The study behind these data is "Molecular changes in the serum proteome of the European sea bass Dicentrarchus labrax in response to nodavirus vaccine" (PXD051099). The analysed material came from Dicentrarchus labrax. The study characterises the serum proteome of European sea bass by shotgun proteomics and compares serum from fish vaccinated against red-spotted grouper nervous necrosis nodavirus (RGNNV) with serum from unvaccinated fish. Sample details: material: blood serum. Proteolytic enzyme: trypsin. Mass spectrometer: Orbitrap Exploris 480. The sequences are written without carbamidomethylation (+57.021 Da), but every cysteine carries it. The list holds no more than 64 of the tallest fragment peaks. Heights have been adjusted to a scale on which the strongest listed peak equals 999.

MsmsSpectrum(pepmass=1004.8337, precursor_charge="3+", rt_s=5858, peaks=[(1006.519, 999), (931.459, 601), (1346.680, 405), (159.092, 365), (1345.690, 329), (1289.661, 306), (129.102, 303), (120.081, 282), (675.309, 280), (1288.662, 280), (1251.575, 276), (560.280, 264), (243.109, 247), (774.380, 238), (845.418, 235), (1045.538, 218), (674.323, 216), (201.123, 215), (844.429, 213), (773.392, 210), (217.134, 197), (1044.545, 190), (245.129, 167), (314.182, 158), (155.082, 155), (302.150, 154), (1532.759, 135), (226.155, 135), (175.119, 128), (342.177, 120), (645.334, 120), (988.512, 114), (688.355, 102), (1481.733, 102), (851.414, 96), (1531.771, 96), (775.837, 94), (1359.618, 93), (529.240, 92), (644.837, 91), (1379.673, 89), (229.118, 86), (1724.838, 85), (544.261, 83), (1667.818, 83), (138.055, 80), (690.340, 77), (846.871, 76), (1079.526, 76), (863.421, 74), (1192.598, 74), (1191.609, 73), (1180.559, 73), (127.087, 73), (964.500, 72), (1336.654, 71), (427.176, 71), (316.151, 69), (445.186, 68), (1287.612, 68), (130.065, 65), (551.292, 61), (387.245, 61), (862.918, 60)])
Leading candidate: AGNVGFTFEKETSLWGPFLSAVNGEQAR
Estimated probability: 99%
Precursor error: +0.5 ppm | Cleavages seen: 15 of 27 | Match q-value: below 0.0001 | Taxon: Dicentrarchus labrax
Fragment annotation:
120.081	immonium F
127.087	int. GP-CO
155.082	int. GP
159.092	immonium W
175.119	y1
201.123	int. SL
217.134	int. PF-CO
243.109	b3
245.129	int. PF
302.150	int. GPF
314.182	a4
342.177	b4
529.240	b6-NH3
560.280	y5
644.837	y12²⁺
645.334	y12²⁺ isotope
674.323	y6
773.392	y7
844.429	y8
862.918	b16²⁺
863.421	b16²⁺ isotope
931.459	y9
1044.545	y10
1045.538	y19²⁺
1180.559	b11
1191.609	y11
1288.662	y12
1289.661	y12 isotope
1345.690	y13
1481.733	b14
1531.771	y14
1667.818	b15
1724.838	b16